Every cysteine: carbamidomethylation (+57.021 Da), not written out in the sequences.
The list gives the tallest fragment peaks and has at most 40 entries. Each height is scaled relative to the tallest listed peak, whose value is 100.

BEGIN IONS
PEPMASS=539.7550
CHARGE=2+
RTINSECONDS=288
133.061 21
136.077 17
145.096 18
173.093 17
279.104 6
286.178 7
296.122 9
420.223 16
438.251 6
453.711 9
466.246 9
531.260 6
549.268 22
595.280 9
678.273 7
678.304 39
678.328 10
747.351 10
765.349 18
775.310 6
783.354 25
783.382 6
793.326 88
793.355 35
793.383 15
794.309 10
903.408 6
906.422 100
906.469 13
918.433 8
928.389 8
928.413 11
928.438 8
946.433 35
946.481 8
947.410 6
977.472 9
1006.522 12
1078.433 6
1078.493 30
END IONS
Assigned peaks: y4 (420.223); y5 (549.268); y6 (678.304); y7 (793.326); y8 (906.422); y8^2+ (453.711); y9 (977.472); b2 (173.093); b3 (286.178); y5-H2O (531.260); y7-H2O (775.310); a2 (145.096)
Hits:
* TALDEESSAR	almost certain
Molecular formula: C42H71N13O20
Share of listed intensity explained: 48%
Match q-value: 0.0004
Precursor neutral mass: 1077.495 Da
Order taken from the database: S7-R10

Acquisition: Origin (species): Strongyloides stercoralis. The sample: material: infective third-stage larvae (iL3); time: 3 days agar plate culture; extract: RapiGest SF in TEAB lysate, tryptic digest. Protease used: trypsin. The data come from TripleTOF 5600.